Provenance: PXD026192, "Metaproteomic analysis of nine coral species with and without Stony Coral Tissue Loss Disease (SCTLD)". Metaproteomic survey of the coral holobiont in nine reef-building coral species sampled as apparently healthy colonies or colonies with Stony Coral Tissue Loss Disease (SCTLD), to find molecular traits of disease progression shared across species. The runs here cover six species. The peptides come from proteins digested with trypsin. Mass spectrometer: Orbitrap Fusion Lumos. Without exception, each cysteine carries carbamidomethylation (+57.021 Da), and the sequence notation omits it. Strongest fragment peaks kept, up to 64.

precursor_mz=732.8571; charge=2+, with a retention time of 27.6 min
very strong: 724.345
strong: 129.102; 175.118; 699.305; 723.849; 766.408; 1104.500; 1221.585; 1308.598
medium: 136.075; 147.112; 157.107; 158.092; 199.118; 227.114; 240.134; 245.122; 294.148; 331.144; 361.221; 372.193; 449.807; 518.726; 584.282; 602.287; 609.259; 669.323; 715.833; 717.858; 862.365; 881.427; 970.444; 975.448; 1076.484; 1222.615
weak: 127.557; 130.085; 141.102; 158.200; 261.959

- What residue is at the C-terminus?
  That is arginine (R).

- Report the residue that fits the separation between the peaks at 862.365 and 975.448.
  The peaks are 113.083 apart, matching leucine or isoleucine (L/I) with residue mass 113.084.

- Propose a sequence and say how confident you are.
  1. RSPNEDYIEVSR 0.99

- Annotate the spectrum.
  136.075: imm(Y); 157.107: y1-H2O; 158.092: y1-NH3; 175.118: y1; 227.114: b2-NH3; 245.122: y2-NH3; 361.221: y3; 584.282: b5; 602.287: b10²⁺; 699.305: b6; 723.849: parent-H2O²⁺; 724.345: parent-NH3²⁺; 766.408: y6; 862.365: b7; 881.427: y7; 975.448: b8; 1104.500: b9; 1221.585: y10; 1308.598: y11